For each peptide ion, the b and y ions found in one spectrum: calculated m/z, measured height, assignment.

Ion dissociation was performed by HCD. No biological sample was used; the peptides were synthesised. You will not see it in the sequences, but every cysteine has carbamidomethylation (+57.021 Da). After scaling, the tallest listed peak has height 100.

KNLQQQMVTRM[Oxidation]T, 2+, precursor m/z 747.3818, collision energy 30
243.145 57 b2
267.101 14 y2
356.229 43 b3
423.202 43 y3
484.288 29 b4
524.250 100 y4
612.346 14 b5
614.335 43 b10++
623.318 57 y5
687.853 57 b11++
740.405 29 b6
754.359 43 y6
882.417 57 y7
970.514 29 b8
1010.476 100 y8
1138.534 43 y9
1251.618 57 y10
1365.661 57 y11

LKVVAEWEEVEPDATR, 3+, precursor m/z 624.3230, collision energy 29
175.119 3 y1
242.186 5 b2
276.167 4 y2
280.145 26 y5++
341.255 2 b3
347.204 14 y3
440.323 6 b4
462.231 10 y4
478.266 2 b8++
511.360 4 b5
542.787 4 b9++
559.283 100 y5
640.403 9 b6
688.326 34 y6
787.394 18 y7
826.482 7 b7
916.437 13 y8
955.525 9 b8
1045.480 4 y9
1084.567 21 b9
1183.636 6 b10
1312.678 3 b11

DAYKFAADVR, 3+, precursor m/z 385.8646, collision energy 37
175.119 27 y1
187.071 6 b2
274.187 100 y2
389.214 12 y3
460.251 6 y4
531.289 10 y5
625.298 2 b5
678.357 20 y6
806.452 2 y7

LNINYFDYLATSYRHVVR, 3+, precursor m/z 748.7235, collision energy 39
175.119 51 y1
228.134 100 b2
274.187 6 y2
341.218 5 b3
373.256 5 y3
458.759 2 y7++
509.283 4 y8++
510.315 15 y4
544.802 8 y9++
601.344 8 y10++
682.875 61 y11++
740.389 16 y12++
813.923 20 y13++
895.455 16 y14++
952.476 21 y15++
1009.018 7 y16++
1017.559 3 y8
1066.040 3 y17++
1088.596 3 y9
1201.680 2 y10
1479.770 1 y12

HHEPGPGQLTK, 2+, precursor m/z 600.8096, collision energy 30
147.113 11 y1
248.160 12 y2
275.125 63 b2
361.245 5 y3
404.168 23 b3
420.691 16 b8++
489.303 2 y4
527.757 6 b10++
532.280 39 y10++
643.377 6 y6
700.399 8 y7
797.452 100 y8
840.375 9 b8
926.494 36 y9
953.459 8 b9
1054.506 3 b10

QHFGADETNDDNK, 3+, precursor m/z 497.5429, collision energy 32
147.113 16 y1
261.156 70 y2
266.125 22 b2
303.130 4 y5++
328.643 12 b6++
353.654 8 y6++
376.183 28 y3
393.164 2 b7++
413.193 19 b3
470.215 13 b4
491.210 55 y4
541.252 24 b5
605.253 100 y5
656.279 27 b6
706.300 62 y6
785.321 26 b7
835.343 6 y7
886.369 3 b8
950.370 2 y8

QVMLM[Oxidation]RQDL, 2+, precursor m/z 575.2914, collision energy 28
132.102 9 y1
228.134 32 b2
247.129 9 y2
359.175 8 b3
375.187 3 y3
388.201 3 b6++
396.208 9 y6++
461.728 15 y7++
472.259 3 b4
509.744 16 b8++
531.289 26 y4
678.324 53 y5
791.408 48 y6
922.448 100 y7
1021.517 9 y8